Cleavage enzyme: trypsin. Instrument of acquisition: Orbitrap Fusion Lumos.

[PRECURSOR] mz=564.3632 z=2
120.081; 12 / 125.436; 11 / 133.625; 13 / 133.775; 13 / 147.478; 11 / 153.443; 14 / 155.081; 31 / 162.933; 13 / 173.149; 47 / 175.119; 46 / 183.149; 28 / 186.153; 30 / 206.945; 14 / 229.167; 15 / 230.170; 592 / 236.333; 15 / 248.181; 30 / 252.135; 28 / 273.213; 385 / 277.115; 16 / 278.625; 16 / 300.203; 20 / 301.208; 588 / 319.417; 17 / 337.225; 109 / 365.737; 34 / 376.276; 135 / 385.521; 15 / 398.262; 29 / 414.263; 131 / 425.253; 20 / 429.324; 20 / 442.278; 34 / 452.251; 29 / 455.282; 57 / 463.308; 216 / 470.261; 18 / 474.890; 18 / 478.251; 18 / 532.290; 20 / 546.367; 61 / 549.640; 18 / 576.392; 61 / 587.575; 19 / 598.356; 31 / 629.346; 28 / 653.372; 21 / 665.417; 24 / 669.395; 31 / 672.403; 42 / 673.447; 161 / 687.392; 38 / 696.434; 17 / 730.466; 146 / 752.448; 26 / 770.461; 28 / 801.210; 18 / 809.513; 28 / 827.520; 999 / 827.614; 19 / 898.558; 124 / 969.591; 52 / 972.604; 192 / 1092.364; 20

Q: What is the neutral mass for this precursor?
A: The calculation (m/z − 1.00728) × 2 returns 1126.712 Da.

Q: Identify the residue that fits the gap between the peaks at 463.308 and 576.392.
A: The residue matching the gap of 113.084 is leucine or isoleucine (L/I), residue mass 113.084.

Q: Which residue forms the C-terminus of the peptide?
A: Lysine (K)

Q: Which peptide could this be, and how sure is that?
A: {"(+229.16)-APGPLSK(+229.16)": 0.99}

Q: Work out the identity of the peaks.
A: {"y1": 376.276, "y2": 463.308, "y3": 576.392, "y4": 673.447, "y4^2+": 337.225, "y5": 730.466, "y5^2+": 365.737, "y6": 827.520, "y6^2+": 414.263, "b1": 301.208, "b2": 398.262, "b3": 455.282, "b5": 665.417, "b6": 752.448, "y6-H2O": 809.513, "a1": 273.213, "int(PG)": 155.081, "int(PGP)": 252.135, "int(PGPLS)": 452.251, "tag ion": 230.170}

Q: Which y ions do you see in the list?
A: y1, y2, y3, y4, y5 and y6.

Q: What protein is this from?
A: Transcription intermediary factor 1-beta (TRIM28, A0A8C0LTK2), residues 428 to 434.

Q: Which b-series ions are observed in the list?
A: b1, b2, b3, b5 and b6.

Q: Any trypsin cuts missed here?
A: No, none.